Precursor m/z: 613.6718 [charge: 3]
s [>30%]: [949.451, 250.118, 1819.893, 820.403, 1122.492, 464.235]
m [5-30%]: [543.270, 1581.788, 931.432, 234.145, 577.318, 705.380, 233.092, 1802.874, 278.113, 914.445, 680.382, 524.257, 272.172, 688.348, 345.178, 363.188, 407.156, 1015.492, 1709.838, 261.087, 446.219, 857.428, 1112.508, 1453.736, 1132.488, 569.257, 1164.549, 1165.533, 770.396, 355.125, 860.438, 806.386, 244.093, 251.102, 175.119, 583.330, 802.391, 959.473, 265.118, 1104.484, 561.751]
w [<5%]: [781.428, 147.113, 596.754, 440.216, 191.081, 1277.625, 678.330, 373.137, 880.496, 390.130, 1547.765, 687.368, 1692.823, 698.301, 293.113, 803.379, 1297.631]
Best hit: VGGHPQVQGVVTPHGTIR [90%]
Explained intensity: 5%
Bond coverage: 6 of 17
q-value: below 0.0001
Order not shown by the fragments: V1-G9, H14-I17
Identified fragments: 175.119: y1, 583.330: y5, 680.382: y6, 781.428: y7, 860.438: b9, 880.496: y8
Apparently also in the isolation window: NYEDQLTESK, 2+, precursor 613.78. Ions: 147.113: y1, 234.145: y2, 278.113: b2, 363.188: y3, 407.156: b3, 464.235: y4, 577.318: y5, 705.380: y6, 820.403: y7, 949.451: y8, 1112.508: y9

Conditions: Sample details: organism: Cuerna striata; material: spermatostyles (pooled from several males); extract: SDS-PAGE gel slice, in-gel tryptic digest; fraction: gel slice 3. Peptides were generated by digestion with trypsin. Recorded on Orbitrap Fusion Lumos.